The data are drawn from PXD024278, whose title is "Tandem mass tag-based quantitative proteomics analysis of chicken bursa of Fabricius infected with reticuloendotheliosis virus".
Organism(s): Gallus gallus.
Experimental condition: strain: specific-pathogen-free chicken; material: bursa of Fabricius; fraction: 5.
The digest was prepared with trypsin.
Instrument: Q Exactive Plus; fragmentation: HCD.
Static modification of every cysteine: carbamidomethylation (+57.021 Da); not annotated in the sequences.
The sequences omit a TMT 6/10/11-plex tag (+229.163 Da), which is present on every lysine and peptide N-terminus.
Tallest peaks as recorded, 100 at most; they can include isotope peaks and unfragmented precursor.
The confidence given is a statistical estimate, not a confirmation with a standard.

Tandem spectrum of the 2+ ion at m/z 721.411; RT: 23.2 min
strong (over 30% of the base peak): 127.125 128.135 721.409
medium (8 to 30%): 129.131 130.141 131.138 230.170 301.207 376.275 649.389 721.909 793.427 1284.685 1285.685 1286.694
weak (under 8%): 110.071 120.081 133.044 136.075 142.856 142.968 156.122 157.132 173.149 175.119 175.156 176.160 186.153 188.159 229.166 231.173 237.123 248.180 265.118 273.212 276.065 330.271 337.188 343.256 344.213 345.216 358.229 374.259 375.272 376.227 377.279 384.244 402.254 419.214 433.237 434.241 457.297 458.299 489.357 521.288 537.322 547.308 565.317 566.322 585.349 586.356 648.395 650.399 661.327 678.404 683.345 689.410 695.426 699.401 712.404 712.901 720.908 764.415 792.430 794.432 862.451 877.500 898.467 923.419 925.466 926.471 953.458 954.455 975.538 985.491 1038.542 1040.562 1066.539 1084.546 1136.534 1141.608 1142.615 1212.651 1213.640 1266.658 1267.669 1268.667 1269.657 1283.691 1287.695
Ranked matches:
1. ATYLDCIK [99%]
Elemental formula: C59[13C]8H110N12[15N]2O18S
Theoretical neutral mass: 1440.8052 Da
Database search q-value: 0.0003
Measured neutral mass: 1440.807 Da
Residues whose order the peaks leave open: none
Peak annotations:
- 721.409: prec^2+
- 127.125: tag reporter
- 128.135: tag reporter
- 129.131: tag reporter
- 230.170: cleaved tag
- 131.138: tag reporter
- 130.141: tag reporter
- 721.909: prec^2+ M+1
- 649.389: y(3)
- 793.427: b(5)
- 376.275: y(1)
- 301.207: b(1)
- 565.317: b(3)
- 402.254: b(2)
- 764.415: y(4)
- 273.212: a(1)
- 953.458: b(6)
- 1141.608: y(7)
- 877.500: y(5)
- 678.404: b(4)
- 1040.562: y(6)
- 712.404: prec-H2O^2+
- 537.322: a(3)
- 489.357: y(2)
- 925.466: a(6)
- 1066.539: b(7)
- 650.399: y(3) M+1
- 374.259: a(2)
- 926.471: a(6) M+1
- 136.075: imm. Y
- 794.432: b(5) M+1
- 712.901: prec-H2O^2+ M+1
- 1038.542: a(7)
- 231.173: cleaved tag M+1
- 237.123: TY-CO internal
- 384.244: b(2)-H2O
- 377.279: y(1) M+1
- 547.308: b(3)-H2O
- 1142.615: y(7) M+1
- 133.044: imm. C(cam)
- 265.118: TY internal
- 566.322: b(3) M+1
- 954.455: b(6) M+1
- 276.065: DC internal